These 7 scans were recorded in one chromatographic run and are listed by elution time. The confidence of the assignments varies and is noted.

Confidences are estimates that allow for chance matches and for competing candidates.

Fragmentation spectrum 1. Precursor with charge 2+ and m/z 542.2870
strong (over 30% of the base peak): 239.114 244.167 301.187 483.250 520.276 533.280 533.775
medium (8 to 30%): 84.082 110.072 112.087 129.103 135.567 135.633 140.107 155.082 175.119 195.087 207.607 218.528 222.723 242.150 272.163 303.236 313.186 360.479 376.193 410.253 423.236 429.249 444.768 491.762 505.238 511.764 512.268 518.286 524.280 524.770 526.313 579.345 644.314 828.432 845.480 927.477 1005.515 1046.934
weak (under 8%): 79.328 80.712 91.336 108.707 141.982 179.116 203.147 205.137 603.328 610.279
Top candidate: THK[Propionyl]REGSGR, 0.90
Molecular formula: C43H74N18O15
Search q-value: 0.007
Source protein: Gasdermin-D (GSDMD, P57764)
Protein positions: 175-183
Neutral mass: 1082.559 Da
Peak assignments: 110.072 (Imm-H); 112.087 (Imm-R-17); 175.119 (y1); 239.114 (b2); 376.193 (y4); 423.236 (b3); 483.250 (y8-17^2+); 491.762 (y8^2+); 505.238 (y5); 533.280 (prec-18^2+); 533.775 (prec-17^2+); 644.314 (y6-17); 828.432 (y7-17)

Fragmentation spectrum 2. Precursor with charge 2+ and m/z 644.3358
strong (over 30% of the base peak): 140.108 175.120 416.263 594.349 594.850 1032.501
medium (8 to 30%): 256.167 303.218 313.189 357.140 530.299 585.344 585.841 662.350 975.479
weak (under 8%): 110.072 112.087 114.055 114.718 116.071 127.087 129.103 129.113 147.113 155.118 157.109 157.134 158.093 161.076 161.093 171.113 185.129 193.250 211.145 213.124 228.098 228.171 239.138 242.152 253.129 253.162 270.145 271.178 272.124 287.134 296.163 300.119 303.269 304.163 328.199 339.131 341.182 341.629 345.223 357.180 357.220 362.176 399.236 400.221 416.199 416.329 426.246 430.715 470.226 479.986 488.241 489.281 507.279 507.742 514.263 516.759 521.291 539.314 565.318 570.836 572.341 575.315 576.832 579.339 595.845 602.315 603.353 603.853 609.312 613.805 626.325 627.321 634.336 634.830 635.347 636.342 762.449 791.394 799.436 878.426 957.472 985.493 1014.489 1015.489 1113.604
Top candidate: AK[Propionyl]GPSESSK[Propionyl]ER, 0.75
Neutral mass: 1286.657 Da
Peak assignments: 112.087 (Imm-R-17); 129.113 (Imm-R); 157.109 (y1-18); 158.093 (y1-17); 175.120 (y1); 228.171 (a2); 239.138 (b2-17); 256.167 (b2); 287.134 (y2-17); 296.163 (b3-17); 304.163 (y2); 313.189 (b3); 357.180 (b7^2+); 430.715 (y7-18^2+); 488.241 (y8^2+); 516.759 (y9^2+); 575.315 (y4); 662.350 (y5); 791.394 (y6); 878.426 (y7); 957.472 (y8-18); 975.479 (y8); 1014.489 (y9-18); 1015.489 (y9-18 iso1); 1032.501 (y9)

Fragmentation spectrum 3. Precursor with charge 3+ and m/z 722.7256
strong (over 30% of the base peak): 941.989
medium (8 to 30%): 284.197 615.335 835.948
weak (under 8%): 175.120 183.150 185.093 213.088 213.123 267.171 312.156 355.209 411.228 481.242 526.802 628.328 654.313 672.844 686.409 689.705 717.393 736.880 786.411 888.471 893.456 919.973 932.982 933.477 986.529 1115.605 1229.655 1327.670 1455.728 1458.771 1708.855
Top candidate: VK[Propionyl]PDVVQDK[Propionyl]ETERNLQR, 0.90
Molecular formula: C92H156N28O32
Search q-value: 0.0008
Source protein: RRP15-like protein (RRP15, Q9Y3B9)
Protein positions: 148-164
Neutral mass: 2165.155 Da
Peak assignments: 175.120 (y1); 185.093 (int(PD-28)); 213.088 (int(PD)); 267.171 (b2-17); 284.197 (b2); 312.156 (int(PDV)); 411.228 (int(PDVV)); 615.335 (y9^2+); 628.328 (y15^3+); 654.313 (int(PDVVQD)); 672.844 (y10^2+); 686.409 (y5); 689.705 (y16^3+); 736.880 (y11^2+); 786.411 (y12^2+); 835.948 (y13^2+); 893.456 (y14^2+); 932.982 (y15-18^2+); 933.477 (y15-17^2+); 941.989 (y15^2+); 1229.655 (y9); 1327.670 (y10-17); 1455.728 (y11-17)

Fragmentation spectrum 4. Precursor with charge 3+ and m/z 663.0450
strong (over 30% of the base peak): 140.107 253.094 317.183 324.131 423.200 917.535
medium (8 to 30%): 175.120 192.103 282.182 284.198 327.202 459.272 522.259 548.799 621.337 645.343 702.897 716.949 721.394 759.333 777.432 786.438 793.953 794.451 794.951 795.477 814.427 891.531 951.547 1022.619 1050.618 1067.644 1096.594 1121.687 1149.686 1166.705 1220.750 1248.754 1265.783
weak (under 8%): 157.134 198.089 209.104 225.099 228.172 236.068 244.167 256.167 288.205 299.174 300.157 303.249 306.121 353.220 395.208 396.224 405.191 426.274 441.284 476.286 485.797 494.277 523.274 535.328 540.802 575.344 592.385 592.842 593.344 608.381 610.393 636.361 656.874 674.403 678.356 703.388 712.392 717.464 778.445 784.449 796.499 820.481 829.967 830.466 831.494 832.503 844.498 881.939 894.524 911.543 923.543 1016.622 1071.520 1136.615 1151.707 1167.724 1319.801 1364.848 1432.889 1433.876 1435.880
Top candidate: DHAVVVGVYRPPPK[Propionyl]VK[Propionyl]N, 0.85
Molecular formula: C92H147N25O24
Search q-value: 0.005
Source protein: rRNA 2'-O-methyltransferase fibrillarin (FBL, P22087)
Protein positions: 305-321
Neutral mass: 1986.113 Da
Peak assignments: 225.099 (a2); 253.094 (b2); 256.167 (int(VVG)); 299.174 (y2-18); 300.157 (y2-17); 306.121 (b3-18); 317.183 (y2); 324.131 (b3); 395.208 (a4); 405.191 (b4-18); 423.200 (b4); 476.286 (int(PPPK[Propionyl])); 548.799 (b10^2+); 593.344 (a6); 621.337 (b6); 678.356 (b7); 777.432 (b8); 786.438 (b14^2+); 832.503 (y14^2+); 891.531 (y7); 1096.594 (b10)

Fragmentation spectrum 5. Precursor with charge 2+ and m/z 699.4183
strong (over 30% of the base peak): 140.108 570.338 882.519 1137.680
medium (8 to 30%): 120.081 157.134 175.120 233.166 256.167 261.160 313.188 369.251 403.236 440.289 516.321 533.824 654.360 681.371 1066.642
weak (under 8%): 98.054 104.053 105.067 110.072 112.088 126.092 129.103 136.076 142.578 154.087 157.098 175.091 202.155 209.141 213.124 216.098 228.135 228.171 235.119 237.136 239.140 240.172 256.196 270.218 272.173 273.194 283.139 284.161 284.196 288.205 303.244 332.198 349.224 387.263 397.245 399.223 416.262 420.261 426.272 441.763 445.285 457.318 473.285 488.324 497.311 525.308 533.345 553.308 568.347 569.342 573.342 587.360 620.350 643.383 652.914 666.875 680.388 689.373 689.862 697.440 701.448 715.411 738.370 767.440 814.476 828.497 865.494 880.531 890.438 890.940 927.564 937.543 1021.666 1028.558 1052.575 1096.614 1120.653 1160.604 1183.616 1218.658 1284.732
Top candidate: LFAK[Propionyl]K[Propionyl]QPGQLR, 0.90
Molecular formula: C65H108N18O16
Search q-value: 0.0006
Source protein: Protein LZIC (LZIC, Q8WZA0)
Protein positions: 97-107
Neutral mass: 1396.822 Da
Peak assignments: 112.088 (Imm-R-17); 120.081 (Imm-F); 175.120 (y1); 228.171 (int(AK[Propionyl]-28)); 233.166 (a2); 256.167 (int(AK[Propionyl])); 261.160 (b2); 283.139 (int(QPG)); 288.205 (y2); 313.188 (int(K[Propionyl]Q)); 332.198 (b3); 369.251 (int(K[Propionyl]K[Propionyl])); 403.236 (int(FAK[Propionyl])); 416.262 (y3); 440.289 (int(AK[Propionyl]K[Propionyl])); 441.763 (y7^2+); 473.285 (y4); 488.324 (a4); 497.311 (int(K[Propionyl]K[Propionyl]Q)); 516.321 (b4); 525.308 (y8-17^2+); 533.824 (y8^2+); 553.308 (y5-17); 568.347 (int(AK[Propionyl]K[Propionyl]Q)); 569.342 (y9^2+); 570.338 (y5); 587.360 (int(FAK[Propionyl]K[Propionyl])); 681.371 (y6-17); 828.497 (b6); 865.494 (y7-17); 882.519 (y7); 1066.642 (y8); 1120.653 (y9-17); 1137.680 (y9)

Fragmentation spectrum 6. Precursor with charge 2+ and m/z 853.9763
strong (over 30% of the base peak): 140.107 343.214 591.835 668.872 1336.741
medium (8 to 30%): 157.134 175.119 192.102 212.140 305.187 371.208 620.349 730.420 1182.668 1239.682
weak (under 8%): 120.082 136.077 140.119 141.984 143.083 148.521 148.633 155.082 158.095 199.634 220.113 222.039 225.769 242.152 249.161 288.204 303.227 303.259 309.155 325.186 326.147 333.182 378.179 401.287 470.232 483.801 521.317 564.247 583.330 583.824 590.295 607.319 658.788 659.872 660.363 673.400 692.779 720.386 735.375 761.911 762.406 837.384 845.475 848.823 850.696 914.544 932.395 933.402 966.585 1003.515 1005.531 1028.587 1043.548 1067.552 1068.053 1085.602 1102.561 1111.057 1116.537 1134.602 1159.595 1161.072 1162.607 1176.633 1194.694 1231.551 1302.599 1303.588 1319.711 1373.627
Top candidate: K[Propionyl]WPGPGNK[Propionyl]GSNALLR, 0.90
Molecular formula: C77H123N23O21
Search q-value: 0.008
Source protein: Zinc finger CCCH domain-containing protein 8 (ZC3H8, Q8N5P1)
Protein positions: 147-161
Neutral mass: 1705.938 Da
Peak assignments: 155.082 (int(PG)); 157.134 (a1); 158.095 (y1-17); 175.119 (y1); 242.152 (int(K[Propionyl]G)); 288.204 (y2); 309.155 (int(PGPG)); 326.147 (int(GPGN)); 343.214 (a2); 371.208 (b2); 401.287 (y3); 591.835 (y11^2+); 607.319 (int(PGPGNK[Propionyl])); 620.349 (y12^2+); 659.872 (y13-18^2+); 660.363 (y13-17^2+); 668.872 (y13^2+); 673.400 (y6); 730.420 (y7); 761.911 (y14^2+); 762.406 (y14^2+ iso1); 914.544 (y8); 1028.587 (y9); 1085.602 (y10); 1182.668 (y11); 1239.682 (y12); 1319.711 (y13-17); 1336.741 (y13)

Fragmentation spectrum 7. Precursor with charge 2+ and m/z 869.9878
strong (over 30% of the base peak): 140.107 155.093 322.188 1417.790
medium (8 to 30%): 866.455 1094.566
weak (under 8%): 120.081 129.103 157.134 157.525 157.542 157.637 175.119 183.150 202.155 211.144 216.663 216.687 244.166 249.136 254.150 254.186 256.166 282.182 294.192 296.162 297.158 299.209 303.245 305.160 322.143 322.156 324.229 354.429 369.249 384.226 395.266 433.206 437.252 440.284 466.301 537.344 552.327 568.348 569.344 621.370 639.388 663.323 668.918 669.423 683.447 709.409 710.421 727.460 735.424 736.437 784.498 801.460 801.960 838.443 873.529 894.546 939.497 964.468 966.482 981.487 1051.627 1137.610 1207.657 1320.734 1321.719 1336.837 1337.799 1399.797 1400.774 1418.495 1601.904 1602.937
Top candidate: HK[Propionyl]PLLIDMNK[Propionyl]VYR, 0.90
Molecular formula: C80H131N21O20S
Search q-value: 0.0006
Source protein: Plectin (PLEC, Q15149)
Protein positions: 337-349
Neutral mass: 1737.961 Da
Peak assignments: 175.119 (y1); 183.150 (int(PL-28)); 211.144 (int(PL)); 254.186 (int(K[Propionyl]P-28)); 282.182 (int(K[Propionyl]P)); 294.192 (a2); 305.160 (b2-17); 322.188 (b2); 324.229 (int(PLL)); 395.266 (int(K[Propionyl]PL)); 437.252 (y3); 621.370 (y4); 709.409 (y11^2+); 735.424 (y5); 801.460 (y12^2+); 801.960 (y12^2+ iso1); 866.455 (y6); 873.529 (b7); 964.468 (y7-17); 981.487 (y7); 1094.566 (y8); 1207.657 (y9); 1320.734 (y10); 1399.797 (y11-18); 1400.774 (y11-17); 1417.790 (y11); 1601.904 (y12)

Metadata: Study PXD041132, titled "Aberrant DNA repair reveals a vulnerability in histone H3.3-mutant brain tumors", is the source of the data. Source organism: Homo sapiens. Sample details: strain: U2OS; material: cells (histone gel bands from total extract). Digestion was done with trypsin. MS instrument: Q Exactive HF | fragmentation: HCD.